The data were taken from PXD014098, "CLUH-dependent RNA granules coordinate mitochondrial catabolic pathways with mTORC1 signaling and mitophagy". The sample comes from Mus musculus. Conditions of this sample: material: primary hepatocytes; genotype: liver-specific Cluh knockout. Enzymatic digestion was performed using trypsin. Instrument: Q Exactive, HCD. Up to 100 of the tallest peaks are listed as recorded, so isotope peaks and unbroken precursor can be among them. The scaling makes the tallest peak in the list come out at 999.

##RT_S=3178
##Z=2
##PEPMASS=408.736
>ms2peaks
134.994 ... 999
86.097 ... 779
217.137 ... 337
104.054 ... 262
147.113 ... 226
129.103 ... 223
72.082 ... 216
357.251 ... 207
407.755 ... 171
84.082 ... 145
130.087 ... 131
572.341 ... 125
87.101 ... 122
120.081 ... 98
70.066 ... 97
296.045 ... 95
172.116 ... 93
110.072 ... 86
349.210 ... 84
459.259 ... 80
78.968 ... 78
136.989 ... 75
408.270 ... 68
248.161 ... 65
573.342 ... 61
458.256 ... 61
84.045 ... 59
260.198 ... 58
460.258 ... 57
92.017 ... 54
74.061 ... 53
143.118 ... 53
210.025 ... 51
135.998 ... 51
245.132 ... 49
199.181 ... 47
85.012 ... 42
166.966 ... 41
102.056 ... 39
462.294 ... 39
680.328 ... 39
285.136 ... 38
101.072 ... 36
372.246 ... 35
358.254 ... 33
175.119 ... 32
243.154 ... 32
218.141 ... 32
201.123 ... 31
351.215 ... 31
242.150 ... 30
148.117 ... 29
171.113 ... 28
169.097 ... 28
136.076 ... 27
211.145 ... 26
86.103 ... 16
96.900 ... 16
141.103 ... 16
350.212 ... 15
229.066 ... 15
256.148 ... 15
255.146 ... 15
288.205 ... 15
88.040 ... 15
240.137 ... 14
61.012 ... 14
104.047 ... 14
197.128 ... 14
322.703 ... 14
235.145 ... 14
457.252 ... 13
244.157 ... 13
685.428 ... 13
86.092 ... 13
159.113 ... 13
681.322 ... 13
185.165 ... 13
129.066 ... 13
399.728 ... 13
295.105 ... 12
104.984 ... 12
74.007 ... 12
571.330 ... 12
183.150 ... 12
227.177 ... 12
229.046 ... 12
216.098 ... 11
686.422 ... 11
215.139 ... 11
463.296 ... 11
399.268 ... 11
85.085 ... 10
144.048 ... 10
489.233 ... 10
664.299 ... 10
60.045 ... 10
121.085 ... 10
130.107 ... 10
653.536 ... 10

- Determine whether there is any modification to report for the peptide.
  No reportable modification.

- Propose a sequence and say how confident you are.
  MLSQPLK
Match confidence: 0.99

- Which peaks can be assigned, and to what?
  147.113 = y1 | 260.198 = y2 | 357.251 = y3 | 243.154 = y4^2 | 572.341 = y5 | 685.428 = y6 | 245.132 = b2 | 129.103 = y1-18 | 130.087 = y1-17 | 217.137 = a2 | 399.728 = precursor-18^2 | 60.045 = imm S | 70.066 = imm P | 84.045 = imm Q-17 | 84.082 = imm K-17 | 86.097 = imm L/I | 101.072 = imm Q | 104.054 = imm M | 85.085 = imm K-17 iso1 | 87.101 = imm L/I iso1 | 130.107 = y1-18 iso1 | 148.117 = y1 iso1 | 218.141 = a2 iso1 | 358.254 = y3 iso1 | 573.342 = y5 iso1

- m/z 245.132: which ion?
  m/z 245.132 is labelled b2, which refers to the first 2 residues (ML), charge 1+.

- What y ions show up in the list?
  y1, y2, y3, y4, y5 and y6.

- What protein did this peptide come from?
  Serine hydroxymethyltransferase, cytosolic (Shmt1, P50431), residues 15 to 21.